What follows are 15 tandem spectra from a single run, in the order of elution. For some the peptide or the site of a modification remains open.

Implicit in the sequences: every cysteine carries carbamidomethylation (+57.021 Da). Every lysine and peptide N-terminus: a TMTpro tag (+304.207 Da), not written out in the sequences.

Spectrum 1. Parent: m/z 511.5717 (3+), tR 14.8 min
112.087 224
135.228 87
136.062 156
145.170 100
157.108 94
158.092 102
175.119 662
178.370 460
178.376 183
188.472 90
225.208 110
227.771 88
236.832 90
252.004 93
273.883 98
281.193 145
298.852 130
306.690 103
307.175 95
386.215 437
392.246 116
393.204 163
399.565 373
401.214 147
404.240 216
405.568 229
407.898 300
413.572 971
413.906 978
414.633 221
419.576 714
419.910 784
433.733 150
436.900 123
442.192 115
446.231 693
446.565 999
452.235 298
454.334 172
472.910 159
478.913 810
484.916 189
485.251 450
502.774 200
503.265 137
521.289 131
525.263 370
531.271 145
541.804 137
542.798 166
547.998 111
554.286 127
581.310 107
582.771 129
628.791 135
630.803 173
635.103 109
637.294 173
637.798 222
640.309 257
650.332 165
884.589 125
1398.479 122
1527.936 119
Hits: {"SEESRSS[+79.9663]PNR": 0.85, "SEESRS[+79.9663]SPNR": 0.10}
Ion assignments (top candidate):
* 112.087 = immonium R-NH3
* 157.108 = y1-H2O
* 158.092 = y1-NH3
* 175.119 = y1
* 386.215 = y3
* 392.246 = b1
* 393.204 = y7-H3PO4^2
* 442.192 = y7^2
* 478.913 = prec-H3PO4^3
* 521.289 = b2
* 525.263 = b7-H3PO4^2
* 650.332 = b3

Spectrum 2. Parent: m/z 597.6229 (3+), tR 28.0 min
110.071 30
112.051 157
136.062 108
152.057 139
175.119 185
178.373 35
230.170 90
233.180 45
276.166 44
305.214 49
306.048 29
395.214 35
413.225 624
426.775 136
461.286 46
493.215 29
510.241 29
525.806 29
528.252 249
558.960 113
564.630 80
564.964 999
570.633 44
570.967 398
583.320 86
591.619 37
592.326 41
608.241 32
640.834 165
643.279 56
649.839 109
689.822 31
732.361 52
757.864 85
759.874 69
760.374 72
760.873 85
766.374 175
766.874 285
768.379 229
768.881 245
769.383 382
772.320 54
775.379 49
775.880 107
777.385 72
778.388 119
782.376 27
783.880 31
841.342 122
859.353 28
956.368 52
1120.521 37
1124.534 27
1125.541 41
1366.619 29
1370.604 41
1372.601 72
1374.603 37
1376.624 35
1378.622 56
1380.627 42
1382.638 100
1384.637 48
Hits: {"KDS[+79.9663]EDDHTR": 0.99}
Ion assignments:
* 110.071 = immonium H
* 175.119 = y1
* 276.166 = y2
* 305.214 = tag ion
* 395.214 = y3-H2O
* 413.225 = y3
* 426.775 = b2^2
* 461.286 = b3-H3PO4^2
* 510.241 = y4-H2O
* 525.806 = b4-H3PO4^2
* 528.252 = y4
* 564.964 = prec-H3PO4^3
* 583.320 = b5-H3PO4^2
* 591.619 = prec-H2O^3
* 640.834 = b6-H3PO4^2
* 643.279 = y5
* 689.822 = b6^2
* 772.320 = y6
* 841.342 = y7-H3PO4
* 956.368 = y8-H3PO4

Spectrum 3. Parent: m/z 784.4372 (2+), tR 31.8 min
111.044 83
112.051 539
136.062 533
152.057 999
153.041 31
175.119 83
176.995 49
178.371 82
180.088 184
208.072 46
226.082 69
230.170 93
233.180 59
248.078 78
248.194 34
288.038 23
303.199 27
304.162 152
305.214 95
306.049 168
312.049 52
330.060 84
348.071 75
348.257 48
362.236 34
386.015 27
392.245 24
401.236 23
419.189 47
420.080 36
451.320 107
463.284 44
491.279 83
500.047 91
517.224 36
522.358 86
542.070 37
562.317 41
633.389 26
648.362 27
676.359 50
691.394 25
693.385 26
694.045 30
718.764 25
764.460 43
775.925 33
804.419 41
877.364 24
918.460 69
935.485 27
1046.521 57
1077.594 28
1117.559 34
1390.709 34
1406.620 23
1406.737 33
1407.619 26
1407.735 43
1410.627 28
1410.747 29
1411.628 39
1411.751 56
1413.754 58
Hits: {"GEANQNQAK": 0.90}
Ion assignments:
* 305.214 = tag ion
* 362.236 = b1
* 451.320 = y1
* 463.284 = a2
* 491.279 = b2
* 522.358 = y2
* 562.317 = b3
* 633.389 = y3-NH3
* 648.362 = a4
* 676.359 = b4
* 764.460 = y4
* 775.925 = prec-NH3^2
* 804.419 = b5
* 918.460 = b6
* 1046.521 = b7
* 1077.594 = y7
* 1117.559 = b8

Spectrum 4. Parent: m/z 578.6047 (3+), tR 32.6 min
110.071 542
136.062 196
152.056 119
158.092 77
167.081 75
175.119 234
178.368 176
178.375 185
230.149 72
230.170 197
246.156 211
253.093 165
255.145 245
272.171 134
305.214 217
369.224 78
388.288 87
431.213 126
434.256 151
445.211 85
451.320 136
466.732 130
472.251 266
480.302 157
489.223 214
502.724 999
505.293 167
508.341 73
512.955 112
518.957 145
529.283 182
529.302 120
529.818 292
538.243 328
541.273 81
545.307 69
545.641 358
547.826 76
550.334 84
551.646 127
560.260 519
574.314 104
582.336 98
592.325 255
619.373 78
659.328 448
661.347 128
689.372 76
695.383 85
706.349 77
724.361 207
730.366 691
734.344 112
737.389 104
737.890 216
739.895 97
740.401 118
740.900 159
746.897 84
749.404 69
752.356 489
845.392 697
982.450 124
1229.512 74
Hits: {"EASCHDAVAGCPR": 0.99}
Ion assignments:
* 110.071 = immonium H
* 158.092 = y1-NH3
* 175.119 = y1
* 253.093 = HD internal
* 255.145 = y2-NH3
* 272.171 = y2
* 305.214 = tag ion
* 434.256 = b1
* 445.211 = b5^2
* 489.223 = y4
* 502.724 = b6^2
* 505.293 = b2
* 538.243 = b7^2
* 560.260 = y5
* 574.314 = b3-H2O
* 592.325 = b3
* 659.328 = y6
* 724.361 = a4
* 730.366 = y7
* 734.344 = b4-H2O
* 752.356 = b4
* 845.392 = y8
* 982.450 = y9
* 1229.512 = y11

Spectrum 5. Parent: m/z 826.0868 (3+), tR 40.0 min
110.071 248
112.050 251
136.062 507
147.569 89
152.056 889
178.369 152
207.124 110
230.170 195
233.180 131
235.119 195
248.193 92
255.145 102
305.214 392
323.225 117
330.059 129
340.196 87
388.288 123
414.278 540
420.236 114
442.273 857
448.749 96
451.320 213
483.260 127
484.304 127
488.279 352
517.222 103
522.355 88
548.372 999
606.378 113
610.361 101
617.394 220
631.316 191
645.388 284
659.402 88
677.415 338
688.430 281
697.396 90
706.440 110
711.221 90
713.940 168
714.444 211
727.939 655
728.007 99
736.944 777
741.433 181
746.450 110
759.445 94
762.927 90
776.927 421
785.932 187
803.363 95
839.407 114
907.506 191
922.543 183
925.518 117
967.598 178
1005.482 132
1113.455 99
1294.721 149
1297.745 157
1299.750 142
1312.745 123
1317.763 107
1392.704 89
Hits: {"HPASAQSTPSSTPHAS[+79.9663]PK": 0.98}
Ion assignments:
* 110.071 = immonium H
* 305.214 = tag ion
* 340.196 = b4-H2O^2
* 414.278 = a1
* 442.273 = b1
* 448.749 = b6^2
* 451.320 = y1
* 483.260 = b7-H2O^2
* 548.372 = y2
* 610.361 = b3
* 617.394 = y3-H3PO4
* 688.430 = y4-H3PO4
* 697.396 = b4
* 922.543 = y6-H3PO4

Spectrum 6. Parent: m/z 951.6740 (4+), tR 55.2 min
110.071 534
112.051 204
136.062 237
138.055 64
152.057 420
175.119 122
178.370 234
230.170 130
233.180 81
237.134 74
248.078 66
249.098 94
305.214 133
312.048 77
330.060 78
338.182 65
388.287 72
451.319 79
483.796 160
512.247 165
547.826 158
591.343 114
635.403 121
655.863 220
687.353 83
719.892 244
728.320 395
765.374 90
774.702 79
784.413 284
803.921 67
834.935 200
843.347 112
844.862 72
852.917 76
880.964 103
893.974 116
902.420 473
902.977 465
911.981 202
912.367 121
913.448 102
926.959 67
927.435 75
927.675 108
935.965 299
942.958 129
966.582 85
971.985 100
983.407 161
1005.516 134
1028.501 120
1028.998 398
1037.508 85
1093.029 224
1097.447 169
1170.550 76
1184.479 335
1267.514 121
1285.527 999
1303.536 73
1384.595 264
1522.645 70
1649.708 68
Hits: {"NKDQSEQETSDADQHVTSNAS[+79.9663]DSESSYR": 0.99}
Ion assignments:
* 110.071 = immonium H
* 175.119 = y1
* 237.134 = HV internal
* 305.214 = tag ion
* 338.182 = y2
* 483.796 = b3^2
* 512.247 = y4
* 547.826 = b4^2
* 591.343 = b5^2
* 655.863 = b6^2
* 719.892 = b7^2
* 728.320 = y6
* 774.702 = b15^3
* 784.413 = b8^2
* 834.935 = b9^2
* 843.347 = y7
* 912.367 = y8-H3PO4
* 926.959 = b11-H2O^2
* 935.965 = b11^2
* 966.582 = b3
* 983.407 = y9-H3PO4
* 1028.998 = b13^2
* 1093.029 = b14^2
* 1097.447 = y10-H3PO4
* 1184.479 = y11-H3PO4
* 1285.527 = y12-H3PO4
* 1384.595 = y13-H3PO4
* 1649.708 = y15-H3PO4

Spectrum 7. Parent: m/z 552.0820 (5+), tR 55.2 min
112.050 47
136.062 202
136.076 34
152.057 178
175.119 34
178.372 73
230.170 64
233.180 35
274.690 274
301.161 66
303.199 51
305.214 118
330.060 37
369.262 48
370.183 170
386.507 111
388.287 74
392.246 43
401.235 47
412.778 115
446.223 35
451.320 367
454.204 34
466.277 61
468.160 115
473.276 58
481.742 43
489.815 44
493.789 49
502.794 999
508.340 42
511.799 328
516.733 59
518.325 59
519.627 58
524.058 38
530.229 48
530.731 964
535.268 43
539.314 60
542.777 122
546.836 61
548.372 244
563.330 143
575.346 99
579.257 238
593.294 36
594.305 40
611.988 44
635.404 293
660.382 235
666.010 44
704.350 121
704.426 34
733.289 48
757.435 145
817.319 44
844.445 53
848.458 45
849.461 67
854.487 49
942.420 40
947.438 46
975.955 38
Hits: {"KSPGGGGNDGDRGS[+79.9663]YDPK": 0.60, "KSPGGGGNDGDRGSY[+79.9663]DPK": 0.30}
Ion assignments (top candidate):
* 136.076 = immonium Y
* 274.690 = y2^2
* 305.214 = tag ion
* 369.262 = b1^2
* 412.778 = b2^2
* 451.320 = y1
* 489.815 = b4^2
* 518.325 = b5^2
* 546.836 = b6^2
* 548.372 = y2
* 575.346 = b7^2

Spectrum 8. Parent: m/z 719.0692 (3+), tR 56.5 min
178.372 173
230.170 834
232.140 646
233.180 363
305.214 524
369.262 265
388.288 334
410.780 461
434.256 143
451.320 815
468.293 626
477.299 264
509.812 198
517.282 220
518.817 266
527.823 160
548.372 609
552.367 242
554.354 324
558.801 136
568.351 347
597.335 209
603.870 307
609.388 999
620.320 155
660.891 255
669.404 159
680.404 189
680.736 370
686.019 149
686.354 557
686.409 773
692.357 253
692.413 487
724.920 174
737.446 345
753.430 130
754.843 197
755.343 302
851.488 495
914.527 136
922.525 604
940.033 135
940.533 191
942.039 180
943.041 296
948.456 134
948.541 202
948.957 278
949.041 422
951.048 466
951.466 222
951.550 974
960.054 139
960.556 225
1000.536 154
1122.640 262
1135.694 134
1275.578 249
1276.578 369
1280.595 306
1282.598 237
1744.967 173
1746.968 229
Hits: {"KT[+79.9663]DTVANQGTK": 0.99}
Ion assignments:
* 305.214 = tag ion
* 369.262 = b1^2
* 410.780 = b2-H3PO4^2
* 451.320 = y1
* 468.293 = b3-H3PO4^2
* 517.282 = b3^2
* 518.817 = b4-H3PO4^2
* 552.367 = y2
* 558.801 = b4-H2O^2
* 568.351 = b5-H3PO4^2
* 603.870 = b6-H3PO4^2
* 609.388 = y3
* 660.891 = b7-H3PO4^2
* 686.409 = prec-H3PO4^3
* 724.920 = b8-H3PO4^2
* 737.446 = y4
* 753.430 = b9-H3PO4^2
* 851.488 = y5
* 922.525 = y6
* 1122.640 = y8
* 1135.694 = b5-H3PO4

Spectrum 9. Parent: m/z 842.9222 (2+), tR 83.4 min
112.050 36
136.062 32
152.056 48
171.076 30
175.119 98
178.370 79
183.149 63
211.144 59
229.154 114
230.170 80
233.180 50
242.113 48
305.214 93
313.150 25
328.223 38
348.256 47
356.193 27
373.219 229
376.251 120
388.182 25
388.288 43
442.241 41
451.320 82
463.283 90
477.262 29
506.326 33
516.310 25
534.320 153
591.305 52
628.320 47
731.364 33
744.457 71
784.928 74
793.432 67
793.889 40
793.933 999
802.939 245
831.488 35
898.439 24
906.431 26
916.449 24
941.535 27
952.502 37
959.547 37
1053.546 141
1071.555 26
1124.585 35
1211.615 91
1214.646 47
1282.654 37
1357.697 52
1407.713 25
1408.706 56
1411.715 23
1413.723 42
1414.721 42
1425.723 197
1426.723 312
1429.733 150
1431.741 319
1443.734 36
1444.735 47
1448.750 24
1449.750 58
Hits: {"ASAPISQWS[+79.9663]PTR": 0.99}
Ion assignments:
* 175.119 = y1
* 183.149 = PI-CO internal
* 211.144 = PI internal
* 305.214 = tag ion
* 348.256 = a1
* 356.193 = y3-NH3
* 373.219 = y3
* 376.251 = b1
* 442.241 = y4-H3PO4
* 463.283 = b2
* 506.326 = a3
* 516.310 = b3-H2O
* 534.320 = b3
* 628.320 = y5-H3PO4
* 744.457 = b5
* 793.933 = prec-H3PO4^2
* 831.488 = b6
* 941.535 = b7-H2O
* 959.547 = b7
* 1053.546 = y9-H3PO4
* 1124.585 = y10-H3PO4
* 1211.615 = y11-H3PO4
* 1214.646 = b9-H3PO4

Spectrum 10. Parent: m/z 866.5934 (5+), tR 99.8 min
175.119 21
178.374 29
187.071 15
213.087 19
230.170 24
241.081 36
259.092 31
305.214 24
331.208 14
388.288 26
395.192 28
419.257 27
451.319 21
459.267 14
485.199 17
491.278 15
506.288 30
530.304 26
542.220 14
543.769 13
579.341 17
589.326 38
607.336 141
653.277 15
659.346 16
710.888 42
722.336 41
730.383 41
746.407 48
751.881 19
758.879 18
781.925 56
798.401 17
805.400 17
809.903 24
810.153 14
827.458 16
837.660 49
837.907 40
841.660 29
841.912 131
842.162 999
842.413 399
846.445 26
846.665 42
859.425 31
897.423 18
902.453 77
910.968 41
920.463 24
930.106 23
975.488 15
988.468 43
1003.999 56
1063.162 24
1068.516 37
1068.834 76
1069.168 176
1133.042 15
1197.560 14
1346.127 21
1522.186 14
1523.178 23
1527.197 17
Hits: {"NSTPSEPDS[+79.9663]GQGPPAEEEEGEEEAAKEEAEAQGVR": 0.85, "NSTPS[+79.9663]EPDSGQGPPAEEEEGEEEAAKEEAEAQGVR": 0.10}
Ion assignments (top candidate):
* 175.119 = y1
* 305.214 = tag ion
* 331.208 = y3
* 395.192 = PPAE internal
* 419.257 = b1
* 459.267 = y4
* 506.288 = b2
* 530.304 = y5
* 579.341 = a3
* 589.326 = b3-H2O
* 607.336 = b3
* 653.277 = PPAEEE internal
* 659.346 = y6
* 710.888 = y10^2
* 730.383 = y7
* 746.407 = y11^2
* 781.925 = y12^2
* 846.445 = y13^2
* 859.425 = y8
* 902.453 = b6-H2O
* 910.968 = y14^2
* 920.463 = b6
* 930.106 = y23^3
* 975.488 = y15^2
* 988.468 = y9
* 1003.999 = y16^2
* 1068.516 = y17^2
* 1133.042 = y18^2
* 1197.560 = y19^2
* 1346.127 = y22^2

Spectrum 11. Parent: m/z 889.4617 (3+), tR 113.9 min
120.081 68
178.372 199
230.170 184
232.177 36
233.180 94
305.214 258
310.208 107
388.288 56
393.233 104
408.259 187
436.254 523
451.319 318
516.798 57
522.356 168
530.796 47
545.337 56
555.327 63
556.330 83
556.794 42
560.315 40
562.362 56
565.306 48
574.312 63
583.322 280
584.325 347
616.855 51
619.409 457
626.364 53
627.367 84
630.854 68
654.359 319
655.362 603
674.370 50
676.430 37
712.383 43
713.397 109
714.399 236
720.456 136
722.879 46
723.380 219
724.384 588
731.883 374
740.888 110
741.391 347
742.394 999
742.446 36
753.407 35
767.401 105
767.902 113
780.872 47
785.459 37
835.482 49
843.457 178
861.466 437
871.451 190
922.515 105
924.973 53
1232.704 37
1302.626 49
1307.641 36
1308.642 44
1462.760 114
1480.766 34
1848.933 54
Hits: {"TRPGS[+79.9663]FQSLSDALSDTPAK": 0.98}
Ion assignments:
* 120.081 = immonium F
* 305.214 = tag ion
* 310.208 = y3^2
* 393.233 = b5-H3PO4^2
* 451.319 = y1
* 522.356 = y2
* 530.796 = b7-H3PO4^2
* 545.337 = b2-NH3
* 562.362 = b2
* 574.312 = b8-H3PO4^2
* 619.409 = y3
* 630.854 = b9-H3PO4^2
* 674.370 = b10-H3PO4^2
* 720.456 = y4
* 731.883 = b11-H3PO4^2
* 767.401 = b12-H3PO4^2
* 767.902 = b12-H3PO4^2 13C
* 780.872 = b11^2
* 785.459 = b5-H3PO4
* 835.482 = y5
* 922.515 = y6
* 924.973 = b15-H3PO4^2
* 1462.760 = b11-H3PO4
* 1848.933 = b15-H3PO4

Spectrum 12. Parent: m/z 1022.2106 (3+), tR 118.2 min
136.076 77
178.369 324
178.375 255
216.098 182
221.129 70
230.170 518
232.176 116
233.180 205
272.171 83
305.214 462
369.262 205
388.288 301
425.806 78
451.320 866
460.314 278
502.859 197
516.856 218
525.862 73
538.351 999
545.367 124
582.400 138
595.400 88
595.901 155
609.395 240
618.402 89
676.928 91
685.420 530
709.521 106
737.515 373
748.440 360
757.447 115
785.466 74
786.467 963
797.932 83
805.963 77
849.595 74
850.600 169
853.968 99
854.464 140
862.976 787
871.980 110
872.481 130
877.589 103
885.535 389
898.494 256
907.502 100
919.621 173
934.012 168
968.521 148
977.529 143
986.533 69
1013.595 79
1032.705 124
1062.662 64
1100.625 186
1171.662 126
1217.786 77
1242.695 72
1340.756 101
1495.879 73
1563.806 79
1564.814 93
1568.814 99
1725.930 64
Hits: {"KLS[+79.9663]IGQYDNDAASQVTFSK": 0.99}
Ion assignments:
* 136.076 = immonium Y
* 216.098 = SQ internal
* 305.214 = tag ion
* 369.262 = b1^2
* 425.806 = b2^2
* 451.320 = y1
* 460.314 = b3-H3PO4^2
* 516.856 = b4-H3PO4^2
* 538.351 = y2
* 545.367 = b5-H3PO4^2
* 609.395 = b6-H3PO4^2
* 685.420 = y3
* 709.521 = a1
* 737.515 = b1
* 748.440 = b8-H3PO4^2
* 786.467 = y4
* 850.600 = b2
* 862.976 = b10-H3PO4^2
* 885.535 = y5
* 898.494 = b11-H3PO4^2
* 919.621 = b3-H3PO4
* 934.012 = b12-H3PO4^2
* 977.529 = b13-H3PO4^2
* 1013.595 = y6
* 1032.705 = b4-H3PO4
* 1100.625 = y7
* 1171.662 = y8
* 1217.786 = b6-H3PO4
* 1242.695 = y9
* 1495.879 = b8-H3PO4

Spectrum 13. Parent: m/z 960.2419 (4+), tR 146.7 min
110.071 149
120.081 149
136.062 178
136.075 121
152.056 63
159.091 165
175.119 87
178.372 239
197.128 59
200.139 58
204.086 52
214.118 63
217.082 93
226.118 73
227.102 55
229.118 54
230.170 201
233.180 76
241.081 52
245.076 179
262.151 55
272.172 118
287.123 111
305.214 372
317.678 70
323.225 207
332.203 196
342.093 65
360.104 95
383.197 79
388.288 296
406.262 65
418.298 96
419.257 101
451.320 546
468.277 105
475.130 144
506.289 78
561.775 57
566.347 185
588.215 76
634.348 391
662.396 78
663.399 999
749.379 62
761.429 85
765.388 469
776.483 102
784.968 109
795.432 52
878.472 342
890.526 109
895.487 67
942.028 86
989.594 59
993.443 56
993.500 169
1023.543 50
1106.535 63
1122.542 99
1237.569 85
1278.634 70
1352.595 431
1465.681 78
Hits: {"NSQMLDEDDILSEMQKS[+79.9663]PVVNLPDK": 0.70, "NSQMLDEDDILS[+79.9663]EMQKSPVVNLPDK": 0.25}
Ion assignments (top candidate):
* 197.128 = PV internal
* 214.118 = VN internal
* 217.082 = SE internal
* 229.118 = LD internal
* 245.076 = DE internal
* 305.214 = tag ion
* 332.203 = y3^2
* 342.093 = DED-H2O internal
* 360.104 = DED internal
* 419.257 = b1
* 451.320 = y1
* 475.130 = DEDD internal
* 506.289 = b2
* 566.347 = y2
* 634.348 = b3
* 663.399 = y3
* 765.388 = b4
* 776.483 = y4
* 878.472 = b5
* 890.526 = y5
* 989.594 = y6
* 993.500 = b6
* 1122.542 = b7
* 1237.569 = b8
* 1352.595 = b9
* 1465.681 = b10

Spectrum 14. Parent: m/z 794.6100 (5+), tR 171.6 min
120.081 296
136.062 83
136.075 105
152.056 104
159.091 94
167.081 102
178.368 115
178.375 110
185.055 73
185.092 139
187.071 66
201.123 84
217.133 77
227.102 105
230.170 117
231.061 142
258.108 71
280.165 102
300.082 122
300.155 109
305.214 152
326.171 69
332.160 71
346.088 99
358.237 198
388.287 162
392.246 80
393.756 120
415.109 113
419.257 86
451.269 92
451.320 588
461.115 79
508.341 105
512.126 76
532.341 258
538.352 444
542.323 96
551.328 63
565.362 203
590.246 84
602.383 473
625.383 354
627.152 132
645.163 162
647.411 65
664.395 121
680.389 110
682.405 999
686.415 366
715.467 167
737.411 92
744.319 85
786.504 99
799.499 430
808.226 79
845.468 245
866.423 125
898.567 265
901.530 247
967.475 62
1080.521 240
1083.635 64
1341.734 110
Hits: {"SPIIADLSLSLPSIPEVAS[+79.9663]DDERVDEVGDGGK": 0.75, "SPIIADLS[+79.9663]LSLPSIPEVASDDERVDEVGDGGK": 0.10}
Ion assignments (top candidate):
* 300.155 = IAD internal
* 305.214 = tag ion
* 326.171 = PEV internal
* 392.246 = b1
* 451.320 = y1
* 508.341 = y2
* 565.362 = y3
* 602.383 = b3
* 680.389 = y4
* 715.467 = b4
* 737.411 = y5
* 786.504 = b5
* 901.530 = b6
* 967.475 = y16-H3PO4^2
* 1080.521 = y18-H3PO4^2
* 1083.635 = b8-H2O

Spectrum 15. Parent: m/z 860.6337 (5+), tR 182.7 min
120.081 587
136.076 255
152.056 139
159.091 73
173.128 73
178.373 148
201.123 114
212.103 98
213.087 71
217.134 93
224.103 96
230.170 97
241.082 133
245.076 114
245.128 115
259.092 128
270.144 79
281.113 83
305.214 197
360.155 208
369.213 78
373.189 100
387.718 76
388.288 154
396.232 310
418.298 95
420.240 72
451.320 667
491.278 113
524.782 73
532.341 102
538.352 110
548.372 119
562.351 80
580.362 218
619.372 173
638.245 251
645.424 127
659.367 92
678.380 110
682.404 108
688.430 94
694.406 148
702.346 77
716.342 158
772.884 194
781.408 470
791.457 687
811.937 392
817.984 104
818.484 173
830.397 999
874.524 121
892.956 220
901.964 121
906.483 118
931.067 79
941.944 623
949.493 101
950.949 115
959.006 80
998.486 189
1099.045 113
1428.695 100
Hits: {"YCVRPNS[+79.9663]GIIDPGSIVTVSVMLQPFDYDPNEK": 0.90}
Ion assignments:
* 120.081 = immonium F
* 136.076 = immonium Y
* 173.128 = SI-CO internal
* 201.123 = SI internal
* 212.103 = PN internal
* 213.087 = DP internal
* 217.134 = PF-CO internal
* 245.128 = PF internal
* 305.214 = tag ion
* 360.155 = PFD internal
* 373.189 = MLQ internal
* 387.718 = y4-NH3^2
* 396.232 = y4^2
* 451.320 = y1
* 562.351 = y2-H2O
* 580.362 = y2
* 638.245 = PFDYD internal
* 694.406 = y3
* 716.342 = b9^2
* 772.884 = b10^2
* 781.408 = b11-H3PO4^2
* 791.457 = y4
* 830.397 = b11^2
* 901.964 = b14-H3PO4^2
* 906.483 = y5
* 941.944 = b14-H2O^2
* 950.949 = b14^2
* 998.486 = b15-H2O^2
* 1099.045 = b17-NH3^2
* 1428.695 = y9

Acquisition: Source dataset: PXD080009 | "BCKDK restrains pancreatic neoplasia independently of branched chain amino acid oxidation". The biological source of the sample is Mus musculus. Mouse pancreas tissue from a KRAS G12D PanIN model was analysed to study the role of BCKDK and BCKDH complex loss in pancreatic neoplasia. Phosphopeptides were enriched and quantified with TMT 16-plex labelling. The sample: material: pancreas tissue; extract: phosphopeptide enrichment (Fe-NTA). Proteins were digested with trypsin. The spectra come from Orbitrap Fusion Lumos, and fragmentation was by HCD.